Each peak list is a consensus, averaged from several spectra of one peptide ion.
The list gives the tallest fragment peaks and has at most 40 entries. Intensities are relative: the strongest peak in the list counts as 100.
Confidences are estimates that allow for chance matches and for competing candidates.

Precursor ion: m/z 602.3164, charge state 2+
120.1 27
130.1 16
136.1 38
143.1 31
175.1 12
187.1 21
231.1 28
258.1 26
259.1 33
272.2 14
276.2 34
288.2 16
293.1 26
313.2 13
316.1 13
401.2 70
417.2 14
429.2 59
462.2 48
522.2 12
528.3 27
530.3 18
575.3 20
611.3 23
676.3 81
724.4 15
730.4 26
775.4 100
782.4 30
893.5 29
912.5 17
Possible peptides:
* Q[Gln->pyro-Glu]FGIVTIGEEK: 0.99
Elemental formula: C55H86N12O18 | Theoretical neutral mass: 1202.6183 Da | Bonds covered: 7 of 10 | Protein match: Neuronal membrane glycoprotein M6-a (Gpm6a, Q812E9) | Residues: 179-189
Matched peaks: 120.1 Imm-F, 130.1 y1-NH3, 231.1 a2, 258.1 y2-H2O, 259.1 b2, 276.2 y2, 288.2 a3 or y5^2, 316.1 b3, 401.2 a4, 429.2 b4, 462.2 y4, 528.3 b5, 575.3 y5, 611.3 b6-H2O, 676.3 y6, 724.4 b7-H2O, 775.4 y7, 782.4 b8-NH3

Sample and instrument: Biological source: Rattus norvegicus. The peptide ions were fragmented by CID. Fragment tolerance: 0.5 m/z.